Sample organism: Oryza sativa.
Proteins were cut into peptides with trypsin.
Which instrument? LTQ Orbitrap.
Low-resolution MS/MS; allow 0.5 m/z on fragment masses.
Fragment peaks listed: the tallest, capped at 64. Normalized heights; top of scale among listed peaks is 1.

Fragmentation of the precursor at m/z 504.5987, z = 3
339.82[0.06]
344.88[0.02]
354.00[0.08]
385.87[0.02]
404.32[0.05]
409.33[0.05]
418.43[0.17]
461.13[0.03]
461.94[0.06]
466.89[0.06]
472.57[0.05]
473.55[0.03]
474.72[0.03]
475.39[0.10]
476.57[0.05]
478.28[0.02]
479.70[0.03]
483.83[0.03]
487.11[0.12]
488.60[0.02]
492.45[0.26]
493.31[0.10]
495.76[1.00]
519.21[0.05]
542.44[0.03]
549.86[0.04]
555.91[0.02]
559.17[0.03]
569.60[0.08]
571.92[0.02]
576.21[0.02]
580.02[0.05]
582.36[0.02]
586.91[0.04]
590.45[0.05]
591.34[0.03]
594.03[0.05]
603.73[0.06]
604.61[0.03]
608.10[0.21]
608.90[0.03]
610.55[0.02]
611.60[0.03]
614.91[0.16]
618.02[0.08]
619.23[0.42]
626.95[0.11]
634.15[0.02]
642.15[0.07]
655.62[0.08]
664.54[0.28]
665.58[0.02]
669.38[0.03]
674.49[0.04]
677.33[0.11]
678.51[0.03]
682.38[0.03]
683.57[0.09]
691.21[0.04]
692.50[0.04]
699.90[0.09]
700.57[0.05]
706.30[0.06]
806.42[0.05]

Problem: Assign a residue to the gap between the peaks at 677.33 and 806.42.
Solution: With a residue mass of 129.04, glutamate (E) matches the gap of 129.09.

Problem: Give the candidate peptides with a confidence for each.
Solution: LAIRDHESDTNLK
Confidence: 99%
Could also be: none

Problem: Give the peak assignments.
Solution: 418.43 b7++ or b11+++ | 475.39 y4 | 569.60 b5 or b10++ | 590.45 y5 | 608.10 y10++ | 618.02 b11-H2O++ | 626.95 b11++ | 664.54 y11++ | 677.33 y6 | 678.51 y6 13C | 683.57 b12++ | 699.90 y12++ | 806.42 y7

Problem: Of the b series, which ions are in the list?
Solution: b11 and b12.